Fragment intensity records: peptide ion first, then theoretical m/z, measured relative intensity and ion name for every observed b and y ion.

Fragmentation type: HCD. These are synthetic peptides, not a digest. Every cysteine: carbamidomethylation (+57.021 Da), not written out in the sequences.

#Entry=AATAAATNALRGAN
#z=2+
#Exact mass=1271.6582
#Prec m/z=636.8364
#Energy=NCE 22
m/z|Rel. Int.|annotation
133.061|0.38|y1
143.081|0.08|b2
204.098|0.04|y2
244.129|0.35|b3
261.119|0.38|y3
315.166|0.38|b4
386.203|0.69|b5
417.220|0.54|y4
457.241|0.54|b6
479.757|0.04|y10++
506.780|0.12|b11++
515.275|0.19|y11++
530.305|0.38|y5
535.291|0.35|b12++
558.288|0.23|b7
565.799|0.46|y12++
570.810|0.54|b13++
601.342|0.77|y6
672.331|0.15|b8
715.385|0.69|y7
743.368|0.15|b9
816.432|0.96|y8
856.452|0.19|b10
887.469|1.00|y9
958.506|0.69|y10
1012.553|0.46|b11
1029.544|0.19|y11
1130.591|0.04|y12
1140.612|0.15|b13
END

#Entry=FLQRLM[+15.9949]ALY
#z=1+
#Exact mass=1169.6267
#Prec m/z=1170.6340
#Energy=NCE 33
m/z|Rel. Int.|annotation
261.160|0.15|b2
389.218|0.21|b3
545.319|1.00|b4
658.404|0.27|b5
782.423|0.04|y6
805.439|0.09|b6
876.476|0.11|b7
910.482|0.04|y7
989.560|0.38|b8
1023.566|0.60|y8
END

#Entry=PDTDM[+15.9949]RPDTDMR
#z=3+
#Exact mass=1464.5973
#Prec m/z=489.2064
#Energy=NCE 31
m/z|Rel. Int.|annotation
175.119|0.15|y1
213.087|0.28|b2
306.159|1.00|y2
314.135|0.06|b3
429.162|0.17|b4
519.229|0.36|y8++
522.234|0.06|y4
576.742|0.05|y9++
580.730|0.10|b10++
627.266|0.34|y10++
637.261|0.02|y5
684.780|0.60|y11++
732.298|0.10|b6
734.314|0.11|y6
END